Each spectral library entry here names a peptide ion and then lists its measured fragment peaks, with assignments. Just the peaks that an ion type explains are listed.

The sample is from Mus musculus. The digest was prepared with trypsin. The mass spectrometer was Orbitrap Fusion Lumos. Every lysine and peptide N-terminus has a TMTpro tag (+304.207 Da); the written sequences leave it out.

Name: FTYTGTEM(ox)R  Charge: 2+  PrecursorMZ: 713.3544
158.09	159	y1-NH3
175.12	674	y1
258.16	999	y2-CH4SO
305.21	448	whole tag
322.15	266	y2
424.29	348	a1
452.28	563	b1
545.27	148	y5-CH4SO
553.33	335	b2
646.32	194	y6-CH4SO
688.40	214	a3
716.39	369	b3
809.38	226	y7-CH4SO
817.44	256	b4
874.46	255	b5
910.42	364	y8-CH4SO
975.51	220	b6
1076.56	212	a7
1104.55	340	b7
Reliability: very strong, 99%

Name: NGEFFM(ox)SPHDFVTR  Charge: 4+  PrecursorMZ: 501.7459
110.07	164	immonium H
120.08	999	immonium F
175.12	290	y1
276.17	94	y2
305.21	111	whole tag
375.23	99	y3
522.30	462	y4
637.33	452	y5
774.39	345	y6
871.44	478	y7
Reliability: very strong, 99%

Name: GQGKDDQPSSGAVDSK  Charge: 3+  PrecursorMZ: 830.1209
305.21	650	whole tag
362.24	375	b1
451.32	690	y1
538.35	999	y2
653.38	407	y3
752.45	400	y4
880.50	261	y6
1054.56	254	y8
1151.62	569	y9
1209.67	908	b6
1262.66	278	y10-NH3
1337.73	605	b7
Reliability: very strong, 99%

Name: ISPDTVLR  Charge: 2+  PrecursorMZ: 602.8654
158.09	90	y1-NH3
175.12	657	y1
271.18	160	y2-NH3
288.20	85	y2
305.21	335	whole tag
390.30	160	a1
418.30	468	b1
488.32	999	y4
505.33	312	b2
593.86	74	parent-H2O++
683.37	74	y6-NH3
700.40	126	y6
717.41	463	b4
787.43	280	y7
800.45	116	b5-H2O
818.46	282	b5
917.53	251	b6
Reliability: very strong, 98%

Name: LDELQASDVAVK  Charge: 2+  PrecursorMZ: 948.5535
305.21	272	whole tag
390.30	149	a1
418.30	395	b1
451.32	999	y1
533.32	490	b2
550.39	394	y2
621.43	493	y3
634.37	105	a3
662.37	521	b3
720.49	362	y4
747.46	97	a4
775.45	512	b4
835.52	134	y5
903.51	446	b5
922.55	260	y6
940.04	98	parent-NH3++
974.55	319	b6
993.59	302	y7
1061.58	134	b7
1121.64	140	y8
1176.61	518	b8
1234.74	83	y9
1247.69	84	a9
1275.68	380	b9
1328.70	87	b10-H2O
1346.71	341	b10
1445.78	159	b11
Reliability: very strong, 99%